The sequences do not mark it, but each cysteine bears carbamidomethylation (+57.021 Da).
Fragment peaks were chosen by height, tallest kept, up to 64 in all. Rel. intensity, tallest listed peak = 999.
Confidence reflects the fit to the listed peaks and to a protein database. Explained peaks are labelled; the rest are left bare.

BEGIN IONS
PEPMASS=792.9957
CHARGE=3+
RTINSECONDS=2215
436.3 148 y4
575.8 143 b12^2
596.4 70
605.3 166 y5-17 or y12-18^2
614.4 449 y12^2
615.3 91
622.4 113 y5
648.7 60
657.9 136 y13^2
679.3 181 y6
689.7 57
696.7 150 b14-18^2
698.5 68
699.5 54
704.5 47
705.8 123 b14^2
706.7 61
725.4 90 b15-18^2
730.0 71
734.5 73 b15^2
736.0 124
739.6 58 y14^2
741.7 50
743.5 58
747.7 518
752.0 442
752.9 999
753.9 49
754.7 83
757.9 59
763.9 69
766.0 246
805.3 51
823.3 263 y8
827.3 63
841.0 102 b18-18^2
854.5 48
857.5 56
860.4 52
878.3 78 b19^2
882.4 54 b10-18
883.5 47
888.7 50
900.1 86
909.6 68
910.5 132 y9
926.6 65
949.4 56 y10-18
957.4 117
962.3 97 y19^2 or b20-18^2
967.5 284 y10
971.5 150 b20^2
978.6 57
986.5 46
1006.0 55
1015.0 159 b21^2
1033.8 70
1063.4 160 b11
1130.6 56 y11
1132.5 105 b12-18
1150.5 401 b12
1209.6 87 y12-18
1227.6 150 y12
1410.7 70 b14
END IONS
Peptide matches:
1. HGS[Formyl]GSGQSSSYSPYGSGSGWSSSR | 0.25
2. [Formyl]-HGSGSGQSSSYSPYGSGSGWSSSR | 0.15
3. HGSGS[Formyl]GQSSSYSPYGSGSGWSSSR | 0.15
4. HGSGSGQSS[Formyl]SYSPYGSGSGWSSSR | 0.10

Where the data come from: Species in the dataset: Mus musculus and Rattus norvegicus. Experimental condition: material: brain membrane fraction; treatment: affinity purification with anti-XKR6; method: Orbitrap Elite, CID top10. The peptides come from proteins digested with trypsin. The fragment scans are low resolution (about ±0.5 m/z).